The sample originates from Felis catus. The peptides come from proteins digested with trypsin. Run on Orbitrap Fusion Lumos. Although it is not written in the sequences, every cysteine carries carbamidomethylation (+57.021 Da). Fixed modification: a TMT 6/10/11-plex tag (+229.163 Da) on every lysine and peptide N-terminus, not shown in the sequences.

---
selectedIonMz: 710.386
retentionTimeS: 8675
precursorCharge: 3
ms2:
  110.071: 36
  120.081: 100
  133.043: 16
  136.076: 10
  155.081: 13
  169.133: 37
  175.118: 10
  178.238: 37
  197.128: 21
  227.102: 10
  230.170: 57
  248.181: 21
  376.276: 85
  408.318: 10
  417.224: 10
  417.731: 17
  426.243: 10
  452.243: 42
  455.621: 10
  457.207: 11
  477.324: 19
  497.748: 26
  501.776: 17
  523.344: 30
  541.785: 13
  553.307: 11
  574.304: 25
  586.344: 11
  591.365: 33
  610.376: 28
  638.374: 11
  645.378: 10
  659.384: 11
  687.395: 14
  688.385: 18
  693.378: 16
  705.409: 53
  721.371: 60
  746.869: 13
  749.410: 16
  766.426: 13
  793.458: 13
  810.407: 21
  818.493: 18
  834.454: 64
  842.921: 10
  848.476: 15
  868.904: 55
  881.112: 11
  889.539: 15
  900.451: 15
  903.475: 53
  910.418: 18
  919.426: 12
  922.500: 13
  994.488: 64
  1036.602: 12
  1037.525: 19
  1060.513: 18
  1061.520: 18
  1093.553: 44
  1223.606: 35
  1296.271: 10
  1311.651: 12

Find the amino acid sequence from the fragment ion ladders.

In neutral form, the 3+ precursor at m/z 710.386 has a mass of 2128.136 Da.

Beginning at water plus a proton (19.018), read the y ions from the C-terminus:
y1 376.276: +357.258 = K(+229.16)
y2 477.324: +101.048 = T
y3 591.365: +114.041 = N
y4 705.409: +114.044 = N
y5 818.493: +113.084 = L/I
y6 889.539: +71.046 = A
y7 1036.602: +147.063 = F
Step from the last y ion to MH+: 1092.54 = an unread stretch

b series (read from the N-terminus; start 1.007, a proton):
b 574.304: +573.297 = an unread stretch
b 721.371: +147.067 = F
b 834.454: +113.083 = L/I
b 994.488: +160.034 = C(+57.02)
b 1093.553: +99.065 = V
b 1311.651: +218.098 = a gap consistent with A + F

These steps get as far as {573.297}FLCVFALNNTK, leaving the gaps open. I and L are not distinguished.

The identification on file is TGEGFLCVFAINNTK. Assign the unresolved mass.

573.297: [TMT6plex]-TGEG, 573.296 by calculation
Peptide mass: 2128.139 Da (calculated).

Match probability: 99%
Fragment assignments:
F immonium 120.08
C(cam) immonium 133.04
cleaved tag 230.17
y1+ 376.28
y2+ 477.32
b4+ 574.30
y3+ 591.37
y4-H2O+ 687.40
y4-NH3+ 688.39
a5+ 693.38
y4+ 705.41
b5+ 721.37
y5+ 818.49
b6+ 834.45
y6+ 889.54
b7+ 994.49
y7+ 1036.60
b8+ 1093.55
b10+ 1311.65